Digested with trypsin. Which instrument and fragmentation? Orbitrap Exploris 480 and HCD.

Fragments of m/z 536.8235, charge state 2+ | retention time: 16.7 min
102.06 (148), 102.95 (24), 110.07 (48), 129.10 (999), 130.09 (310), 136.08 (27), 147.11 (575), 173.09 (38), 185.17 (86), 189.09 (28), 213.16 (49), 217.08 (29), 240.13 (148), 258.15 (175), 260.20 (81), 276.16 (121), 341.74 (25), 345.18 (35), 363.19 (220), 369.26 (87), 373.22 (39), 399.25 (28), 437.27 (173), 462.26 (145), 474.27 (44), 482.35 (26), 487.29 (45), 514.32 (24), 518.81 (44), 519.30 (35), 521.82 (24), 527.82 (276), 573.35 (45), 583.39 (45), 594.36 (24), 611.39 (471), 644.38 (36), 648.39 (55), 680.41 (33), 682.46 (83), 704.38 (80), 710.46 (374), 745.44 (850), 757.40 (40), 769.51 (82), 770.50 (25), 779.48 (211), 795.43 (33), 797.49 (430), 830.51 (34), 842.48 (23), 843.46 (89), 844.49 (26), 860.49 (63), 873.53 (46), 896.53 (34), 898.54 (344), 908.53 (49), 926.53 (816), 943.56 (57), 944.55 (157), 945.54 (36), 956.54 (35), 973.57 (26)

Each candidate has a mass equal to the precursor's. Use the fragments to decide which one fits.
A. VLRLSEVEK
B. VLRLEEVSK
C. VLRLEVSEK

Selected: C, VLRLEVSEK. b and y ions that find a matching peak: 12 for A, 11 for B and 16 for C.

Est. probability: 99%
Labelled peaks:
imm E 102.06
y1-H2O+ 129.10
y1-NH3+ 130.09
y1+ 147.11
a2+ 185.17
internal SE-CO 189.09
b2+ 213.16
internal SE 217.08
y2-H2O+ 258.15
y2+ 276.16
y3-H2O+ 345.18
y3+ 363.19
b3+ 369.26
b7++ 399.25
y4+ 462.26
b4+ 482.35
y8++ 487.29
p-H2O++ 527.82
b5+ 611.39
a6+ 682.46
y6+ 704.38
b6+ 710.46
b7-H2O+ 779.48
b7+ 797.49
y7-H2O+ 842.48
y7-NH3+ 843.46
y7+ 860.49
a8+ 898.54
b8-H2O+ 908.53
b8+ 926.53
y8-NH3+ 956.54
y8+ 973.57